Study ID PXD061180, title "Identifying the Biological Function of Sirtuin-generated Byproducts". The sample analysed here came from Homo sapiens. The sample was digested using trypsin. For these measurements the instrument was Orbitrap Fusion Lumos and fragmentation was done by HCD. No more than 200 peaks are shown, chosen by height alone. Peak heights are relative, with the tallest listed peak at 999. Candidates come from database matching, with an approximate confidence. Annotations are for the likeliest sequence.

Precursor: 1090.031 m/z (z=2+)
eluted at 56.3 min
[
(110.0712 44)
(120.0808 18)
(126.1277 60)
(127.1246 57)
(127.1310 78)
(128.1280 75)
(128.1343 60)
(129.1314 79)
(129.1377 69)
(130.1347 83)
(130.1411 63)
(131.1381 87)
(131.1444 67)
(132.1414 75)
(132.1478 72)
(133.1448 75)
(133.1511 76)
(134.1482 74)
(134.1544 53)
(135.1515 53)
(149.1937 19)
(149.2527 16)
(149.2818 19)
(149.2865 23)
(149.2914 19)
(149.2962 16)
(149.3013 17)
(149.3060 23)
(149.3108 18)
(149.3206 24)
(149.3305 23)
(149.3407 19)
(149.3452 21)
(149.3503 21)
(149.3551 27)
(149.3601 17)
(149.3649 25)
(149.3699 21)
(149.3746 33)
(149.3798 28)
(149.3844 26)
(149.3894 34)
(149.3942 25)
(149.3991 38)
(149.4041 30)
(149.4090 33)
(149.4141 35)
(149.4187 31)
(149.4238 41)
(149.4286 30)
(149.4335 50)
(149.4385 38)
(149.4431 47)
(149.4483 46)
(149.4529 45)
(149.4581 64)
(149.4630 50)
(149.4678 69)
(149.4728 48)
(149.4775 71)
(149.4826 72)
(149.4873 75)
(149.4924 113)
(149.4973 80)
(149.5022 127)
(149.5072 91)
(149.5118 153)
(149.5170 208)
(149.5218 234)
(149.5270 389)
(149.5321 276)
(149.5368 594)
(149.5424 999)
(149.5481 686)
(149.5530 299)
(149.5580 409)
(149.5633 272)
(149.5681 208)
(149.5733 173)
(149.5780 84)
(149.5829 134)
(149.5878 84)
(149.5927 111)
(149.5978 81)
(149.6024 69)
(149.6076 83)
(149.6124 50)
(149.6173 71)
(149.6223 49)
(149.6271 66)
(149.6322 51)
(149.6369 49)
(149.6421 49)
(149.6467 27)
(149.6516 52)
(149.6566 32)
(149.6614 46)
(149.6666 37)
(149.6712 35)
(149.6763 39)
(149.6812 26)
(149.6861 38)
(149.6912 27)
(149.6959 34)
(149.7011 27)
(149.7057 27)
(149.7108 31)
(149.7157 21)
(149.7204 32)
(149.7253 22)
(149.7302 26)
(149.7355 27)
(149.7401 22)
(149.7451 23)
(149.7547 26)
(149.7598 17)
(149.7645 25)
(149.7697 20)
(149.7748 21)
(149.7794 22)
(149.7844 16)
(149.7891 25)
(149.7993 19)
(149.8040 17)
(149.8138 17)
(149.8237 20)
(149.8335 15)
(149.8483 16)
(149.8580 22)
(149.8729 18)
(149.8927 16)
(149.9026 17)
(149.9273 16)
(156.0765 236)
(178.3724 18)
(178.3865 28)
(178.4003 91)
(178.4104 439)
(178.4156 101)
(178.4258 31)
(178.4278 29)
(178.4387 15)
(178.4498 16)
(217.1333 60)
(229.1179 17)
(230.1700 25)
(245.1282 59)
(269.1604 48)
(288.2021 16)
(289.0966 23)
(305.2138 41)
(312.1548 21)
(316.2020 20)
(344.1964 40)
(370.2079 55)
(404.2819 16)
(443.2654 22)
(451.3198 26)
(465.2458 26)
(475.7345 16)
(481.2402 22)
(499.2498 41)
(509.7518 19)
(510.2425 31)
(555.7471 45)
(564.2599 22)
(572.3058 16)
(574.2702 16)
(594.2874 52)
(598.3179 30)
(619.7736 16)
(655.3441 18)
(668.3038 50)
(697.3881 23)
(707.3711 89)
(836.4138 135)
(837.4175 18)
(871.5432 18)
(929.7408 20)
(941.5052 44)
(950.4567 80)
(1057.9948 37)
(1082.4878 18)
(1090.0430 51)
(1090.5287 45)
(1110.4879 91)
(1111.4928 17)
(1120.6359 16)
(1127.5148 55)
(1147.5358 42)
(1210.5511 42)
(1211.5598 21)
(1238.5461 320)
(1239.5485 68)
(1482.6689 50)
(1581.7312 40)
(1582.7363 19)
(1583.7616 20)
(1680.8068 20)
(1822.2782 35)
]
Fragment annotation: H immonium at 110.0712 | F immonium at 120.0808 | reporter at 126.1277 | reporter at 127.1246 | reporter at 127.1310 | reporter at 128.1280 | reporter at 128.1343 | reporter at 129.1314 | reporter at 129.1377 | reporter at 130.1347 | reporter at 130.1411 | reporter at 131.1381 | reporter at 131.1444 | reporter at 132.1414 | reporter at 132.1478 | reporter at 133.1448 | reporter at 133.1511 | reporter at 134.1482 | reporter at 134.1544 | reporter at 135.1515 | y(1) at 156.0765 | y(2) at 269.1604 | tag ion at 305.2138 | y(3) at 370.2079 | b(1) at 465.2458 | y(4)-H2O at 481.2402 | y(4) at 499.2498 | b(2) at 594.2874 | y(5) at 598.3179 | y(6) at 697.3881 | b(3) at 707.3711 | b(4) at 836.4138 | b(4) M+1 at 837.4175 | y(8) at 941.5052 | b(5) at 950.4567 | a(6) at 1082.4878 | b(6) at 1110.4879 | b(6) M+1 at 1111.4928 | a(7) at 1210.5511 | a(7) M+1 at 1211.5598 | b(7) at 1238.5461 | b(7) M+1 at 1239.5485 | b(9) at 1482.6689 | b(10) at 1581.7312 | b(10) M+1 at 1582.7363 | b(11) at 1680.8068
Peptide matches:
1. [+304.2071]-C[+57.0215]ELENC[+57.0215]QPFVVETLH [fairly high]
Modifications: a TMTpro tag on the N-terminus, carbamidomethylation on C1 and carbamidomethylation on C6 | Explained intensity: 22% | Backbone bonds with an ion: 13 of 14 | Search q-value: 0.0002 | Protein match: Amidophosphoribosyltransferase (PPAT, Q06203) | Organism: Homo sapiens | Neutral mass: 2178.047 Da